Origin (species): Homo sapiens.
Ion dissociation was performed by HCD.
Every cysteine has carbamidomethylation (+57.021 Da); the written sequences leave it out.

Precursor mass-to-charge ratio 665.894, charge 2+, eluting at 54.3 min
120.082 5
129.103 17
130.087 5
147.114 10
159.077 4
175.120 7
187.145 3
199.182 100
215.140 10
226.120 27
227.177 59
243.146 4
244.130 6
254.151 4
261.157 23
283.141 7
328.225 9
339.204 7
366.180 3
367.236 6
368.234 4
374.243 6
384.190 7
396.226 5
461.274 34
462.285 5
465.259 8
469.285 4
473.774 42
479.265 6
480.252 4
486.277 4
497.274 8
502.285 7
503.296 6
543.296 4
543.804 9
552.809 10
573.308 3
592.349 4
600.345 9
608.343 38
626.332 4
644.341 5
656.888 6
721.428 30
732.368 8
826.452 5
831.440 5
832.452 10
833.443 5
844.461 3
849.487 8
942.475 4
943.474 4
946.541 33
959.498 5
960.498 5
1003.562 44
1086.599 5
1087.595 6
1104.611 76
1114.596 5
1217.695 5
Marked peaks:
Imm-F	120.082
y1-H2O	129.103
y1-NH3	130.087
y1	147.114
TG internal	159.077
LT-CO internal	187.145
a2	199.182
LT internal	215.140
PQ internal	226.120
b2	227.177
y2-H2O	243.146
y2-NH3	244.130
y2	261.157
GPQ internal	283.141
b3	328.225
PQL internal	339.204
b4-H2O	367.236
y3	374.243
TGPQ internal	384.190
GPQL internal	396.226
y4	461.274
y8-NH3++	465.259
y8++	473.774
PQLF internal	486.277
y9++	502.285
y10-H2O++	543.804
y10++	552.809
PQLFS internal	573.308
b6-H2O	592.349
y11-H2O++	600.345
y5	608.343
parent-H2O++	656.888
y6	721.428
y7	849.487
y8	946.541
y9	1003.562
y10-H2O	1086.599
y10-H2O 13C	1087.595
y10	1104.611
y11	1217.695
Assignment: ILTGPQLFSLNK 0.99
Modified residues: none
Calculated monoisotopic mass: 1329.7656 Da
Cleavages seen: 11 of 11
From protein: Epidermal growth factor receptor kinase substrate 8-like protein 2 (EPS8L2, Q9H6S3)
Taxon: Homo sapiens
Observed mass: 1329.773 Da
Order not fixed by the main ion series: none